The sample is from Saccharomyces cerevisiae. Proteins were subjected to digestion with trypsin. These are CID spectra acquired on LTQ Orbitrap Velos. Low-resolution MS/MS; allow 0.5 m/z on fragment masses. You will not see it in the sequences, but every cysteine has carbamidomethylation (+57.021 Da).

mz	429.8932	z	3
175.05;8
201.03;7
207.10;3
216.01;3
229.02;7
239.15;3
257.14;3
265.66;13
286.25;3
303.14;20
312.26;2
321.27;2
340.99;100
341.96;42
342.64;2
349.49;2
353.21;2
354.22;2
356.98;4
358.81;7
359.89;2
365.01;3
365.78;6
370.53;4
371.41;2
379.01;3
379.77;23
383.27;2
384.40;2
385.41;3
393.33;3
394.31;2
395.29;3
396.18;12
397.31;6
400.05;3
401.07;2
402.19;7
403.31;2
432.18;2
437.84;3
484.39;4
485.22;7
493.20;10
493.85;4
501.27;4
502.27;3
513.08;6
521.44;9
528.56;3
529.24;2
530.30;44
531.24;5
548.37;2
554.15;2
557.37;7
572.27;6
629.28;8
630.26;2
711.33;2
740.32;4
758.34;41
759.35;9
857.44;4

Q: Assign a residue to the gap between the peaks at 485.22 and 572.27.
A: Delta = 87.05; match: serine (S) (residue mass 87.03).

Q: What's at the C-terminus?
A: Arginine, symbol R.

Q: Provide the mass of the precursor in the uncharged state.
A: 1286.658 Da, from (m/z − 1.00728) × 3.

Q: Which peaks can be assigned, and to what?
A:
* 175.05 = y1
* 229.02 = b2
* 265.66 = y4²⁺
* 303.14 = y2
* 358.81 = y6²⁺
* 379.77 = b8²⁺
* 396.18 = b4-H2O
* 402.19 = y7²⁺
* 437.84 = y8²⁺
* 485.22 = b5
* 493.20 = b10²⁺
* 521.44 = y10-H2O²⁺
* 530.30 = y4
* 531.24 = y4+i
* 557.37 = b11²⁺
* 572.27 = b6
* 629.28 = b7
* 630.26 = b7+i
* 740.32 = b8-H2O
* 758.34 = b8
* 759.35 = b8+i
* 857.44 = b9

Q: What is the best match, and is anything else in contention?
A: DLKGASGEVQQR (prob. 99%)